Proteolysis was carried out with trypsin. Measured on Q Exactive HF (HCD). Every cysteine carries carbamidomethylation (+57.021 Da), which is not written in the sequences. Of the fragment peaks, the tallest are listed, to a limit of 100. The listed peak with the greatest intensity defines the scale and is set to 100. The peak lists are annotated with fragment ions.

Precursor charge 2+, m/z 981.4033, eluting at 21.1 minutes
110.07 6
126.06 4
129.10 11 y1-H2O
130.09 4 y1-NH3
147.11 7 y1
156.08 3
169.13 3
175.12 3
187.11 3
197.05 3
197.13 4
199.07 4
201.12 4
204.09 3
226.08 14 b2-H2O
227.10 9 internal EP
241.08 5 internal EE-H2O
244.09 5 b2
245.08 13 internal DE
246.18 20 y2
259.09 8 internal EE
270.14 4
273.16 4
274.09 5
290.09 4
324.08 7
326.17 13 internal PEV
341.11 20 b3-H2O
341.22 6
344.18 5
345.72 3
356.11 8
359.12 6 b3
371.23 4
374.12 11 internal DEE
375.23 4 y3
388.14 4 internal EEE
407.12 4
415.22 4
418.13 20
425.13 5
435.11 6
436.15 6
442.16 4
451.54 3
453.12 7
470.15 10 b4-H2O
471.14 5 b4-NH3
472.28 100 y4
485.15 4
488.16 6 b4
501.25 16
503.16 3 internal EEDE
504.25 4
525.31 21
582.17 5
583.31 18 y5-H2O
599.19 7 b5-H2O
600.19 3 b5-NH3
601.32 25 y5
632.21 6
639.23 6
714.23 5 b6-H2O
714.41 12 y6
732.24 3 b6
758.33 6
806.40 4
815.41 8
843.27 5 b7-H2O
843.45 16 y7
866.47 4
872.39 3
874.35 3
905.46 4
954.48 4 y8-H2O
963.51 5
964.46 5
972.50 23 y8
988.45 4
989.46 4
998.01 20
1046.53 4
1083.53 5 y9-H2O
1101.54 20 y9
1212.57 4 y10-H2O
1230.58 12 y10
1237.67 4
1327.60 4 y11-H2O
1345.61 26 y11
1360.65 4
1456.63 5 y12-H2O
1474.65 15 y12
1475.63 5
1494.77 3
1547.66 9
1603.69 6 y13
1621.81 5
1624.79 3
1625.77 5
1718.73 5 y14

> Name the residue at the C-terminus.
Lysine, symbol K.

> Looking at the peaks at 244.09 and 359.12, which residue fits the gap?
The two peaks differ by 115.03; this matches aspartate (D), residue mass 115.03.

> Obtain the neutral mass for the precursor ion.
1960.792 Da = 2 × (m/z − 1.00728).

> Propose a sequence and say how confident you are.
ENDEEDEEEEIEPEVK
Match probability: 99%